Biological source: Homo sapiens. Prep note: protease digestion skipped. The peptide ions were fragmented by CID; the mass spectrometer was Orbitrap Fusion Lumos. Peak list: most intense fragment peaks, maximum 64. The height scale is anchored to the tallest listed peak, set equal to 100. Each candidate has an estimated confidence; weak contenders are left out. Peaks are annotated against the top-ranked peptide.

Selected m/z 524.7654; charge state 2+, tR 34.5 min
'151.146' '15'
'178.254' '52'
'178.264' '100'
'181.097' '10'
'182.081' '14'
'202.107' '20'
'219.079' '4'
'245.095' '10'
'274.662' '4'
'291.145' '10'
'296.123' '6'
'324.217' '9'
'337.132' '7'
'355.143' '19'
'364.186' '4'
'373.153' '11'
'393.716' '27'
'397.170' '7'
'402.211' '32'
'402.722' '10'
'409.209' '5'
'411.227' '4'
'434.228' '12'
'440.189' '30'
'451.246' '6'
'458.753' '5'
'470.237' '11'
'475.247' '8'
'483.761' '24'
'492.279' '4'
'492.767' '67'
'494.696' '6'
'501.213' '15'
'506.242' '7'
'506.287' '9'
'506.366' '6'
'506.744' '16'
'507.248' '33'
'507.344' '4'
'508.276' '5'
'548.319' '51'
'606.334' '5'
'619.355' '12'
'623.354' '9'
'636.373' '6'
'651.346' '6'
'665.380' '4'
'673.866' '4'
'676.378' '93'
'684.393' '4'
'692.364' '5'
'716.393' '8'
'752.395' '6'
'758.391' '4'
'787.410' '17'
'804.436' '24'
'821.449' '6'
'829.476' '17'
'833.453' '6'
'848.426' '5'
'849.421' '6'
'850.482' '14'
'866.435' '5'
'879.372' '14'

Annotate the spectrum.
182.081 y1, 548.319 y4, 274.662 y4²⁺, 619.355 y5, 676.378 y6, 804.436 y7, 402.722 y7²⁺, 451.246 y8²⁺, 245.095 b2, 373.153 b3, 501.213 b5, 434.228 b8²⁺, 787.410 y7-NH3, 181.097 b2-CH4SO, 355.143 b3-H2O, 492.767 p-CH4SO²⁺

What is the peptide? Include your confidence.
- M[Oxidation]PQGAPRLY	99%
Likely also present: EVHTALTNY [z=2] - 296.123 y2, 397.170 y3, 651.346 b6, 752.395 b7, 866.435 b8